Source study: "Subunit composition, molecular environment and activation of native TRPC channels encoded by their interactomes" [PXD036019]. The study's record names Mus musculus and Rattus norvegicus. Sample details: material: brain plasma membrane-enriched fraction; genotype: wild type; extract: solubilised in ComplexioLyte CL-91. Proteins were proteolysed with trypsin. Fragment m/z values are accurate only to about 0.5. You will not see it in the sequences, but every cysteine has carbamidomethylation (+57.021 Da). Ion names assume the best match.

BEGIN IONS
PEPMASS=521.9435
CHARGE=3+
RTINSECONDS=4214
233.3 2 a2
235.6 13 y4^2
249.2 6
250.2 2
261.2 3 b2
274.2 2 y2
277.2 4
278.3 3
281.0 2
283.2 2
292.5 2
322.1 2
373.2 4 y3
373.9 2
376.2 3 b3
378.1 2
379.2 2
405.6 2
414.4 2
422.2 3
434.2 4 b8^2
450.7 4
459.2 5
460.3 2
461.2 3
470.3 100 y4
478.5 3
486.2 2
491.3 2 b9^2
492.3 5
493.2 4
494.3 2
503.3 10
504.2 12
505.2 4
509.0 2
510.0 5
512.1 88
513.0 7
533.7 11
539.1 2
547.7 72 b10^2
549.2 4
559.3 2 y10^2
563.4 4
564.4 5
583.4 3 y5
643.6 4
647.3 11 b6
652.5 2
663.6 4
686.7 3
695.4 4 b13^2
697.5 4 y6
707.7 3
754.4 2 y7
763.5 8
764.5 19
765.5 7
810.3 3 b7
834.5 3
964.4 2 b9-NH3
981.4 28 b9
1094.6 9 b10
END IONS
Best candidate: FLDAAEYGNIPVVR (99%)
Chemical formula: C72H110N18O21; Monoisotopic mass: 1562.8093 Da; Error: -0.4 ppm; Matched intensity: 50%; Precursor neutral mass: 1562.809 Da